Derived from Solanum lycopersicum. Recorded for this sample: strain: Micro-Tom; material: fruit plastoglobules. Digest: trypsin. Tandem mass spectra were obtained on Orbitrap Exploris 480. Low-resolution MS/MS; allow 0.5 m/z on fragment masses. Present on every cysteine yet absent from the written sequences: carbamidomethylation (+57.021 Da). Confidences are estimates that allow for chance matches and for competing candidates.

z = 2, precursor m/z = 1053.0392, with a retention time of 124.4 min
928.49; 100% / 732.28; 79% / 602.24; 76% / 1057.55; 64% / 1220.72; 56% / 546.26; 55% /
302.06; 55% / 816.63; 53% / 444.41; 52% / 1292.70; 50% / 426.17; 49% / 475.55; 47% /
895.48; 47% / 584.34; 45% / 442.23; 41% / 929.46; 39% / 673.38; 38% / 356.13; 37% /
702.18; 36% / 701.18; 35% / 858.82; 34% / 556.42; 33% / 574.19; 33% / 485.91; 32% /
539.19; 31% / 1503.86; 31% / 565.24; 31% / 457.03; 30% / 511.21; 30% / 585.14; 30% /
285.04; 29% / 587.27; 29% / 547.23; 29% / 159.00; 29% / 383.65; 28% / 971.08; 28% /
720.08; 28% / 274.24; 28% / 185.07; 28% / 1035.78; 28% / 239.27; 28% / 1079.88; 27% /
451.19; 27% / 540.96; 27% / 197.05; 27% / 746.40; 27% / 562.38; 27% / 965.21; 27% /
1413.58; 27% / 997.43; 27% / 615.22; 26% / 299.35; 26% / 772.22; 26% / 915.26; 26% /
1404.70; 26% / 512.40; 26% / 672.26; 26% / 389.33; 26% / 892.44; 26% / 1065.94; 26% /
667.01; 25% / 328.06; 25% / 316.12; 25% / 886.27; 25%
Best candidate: DWSNVVIAYEPVWAIGTGK (confident, 99%)
Mods: none | Elemental formula: C99H145N23O28 | Calculated mass: 2104.0629 Da | Matched intensity: 32% | Bonds covered: 9 of 18 | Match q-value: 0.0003 | Stretches of unproven order: D1-W2, N4-V5, I7-A8, P11-V12, A14-K19
Assigned peaks:
928.49; 100% "y9" / 732.28; 79% "y7" / 602.24; 76% "b5" / 1057.55; 64% "y10" / 1220.72; 56% "y11" / 546.26; 55% "y6" /
302.06; 55% "b2" / 816.63; 53% "unknown" / 444.41; 52% "unknown" / 1292.70; 50% "unknown" / 426.17; 49% "unknown" / 475.55; 47% "unknown" /
895.48; 47% "unknown" / 584.34; 45% "unknown" / 442.23; 41% "unknown" / 929.46; 39% "y9 iso1" / 673.38; 38% "unknown" / 356.13; 37% "unknown" /
702.18; 36% "unknown" / 701.18; 35% "b6" / 858.82; 34% "y16++" / 556.42; 33% "unknown" / 574.19; 33% "a5" / 485.91; 32% "unknown" /
539.19; 31% "unknown" / 1503.86; 31% "y14" / 565.24; 31% "unknown" / 457.03; 30% "unknown" / 511.21; 30% "unknown" / 585.14; 30% "unknown" /
285.04; 29% "b2-NH3" / 587.27; 29% "unknown" / 547.23; 29% "unknown" / 159.00; 29% "imm. W" / 383.65; 28% "unknown" / 971.08; 28% "unknown" /
720.08; 28% "unknown" / 274.24; 28% "unknown" / 185.07; 28% "unknown" / 1035.78; 28% "unknown" / 239.27; 28% "unknown" / 1079.88; 27% "unknown" /
451.19; 27% "unknown" / 540.96; 27% "unknown" / 197.05; 27% "unknown" / 746.40; 27% "unknown" / 562.38; 27% "unknown" / 965.21; 27% "unknown" /
1413.58; 27% "unknown" / 997.43; 27% "unknown" / 615.22; 26% "unknown" / 299.35; 26% "unknown" / 772.22; 26% "unknown" / 915.26; 26% "unknown" /
1404.70; 26% "y13" / 512.40; 26% "unknown" / 672.26; 26% "unknown" / 389.33; 26% "unknown" / 892.44; 26% "unknown" / 1065.94; 26% "unknown" /
667.01; 25% "unknown" / 328.06; 25% "unknown" / 316.12; 25% "unknown" / 886.27; 25% "unknown"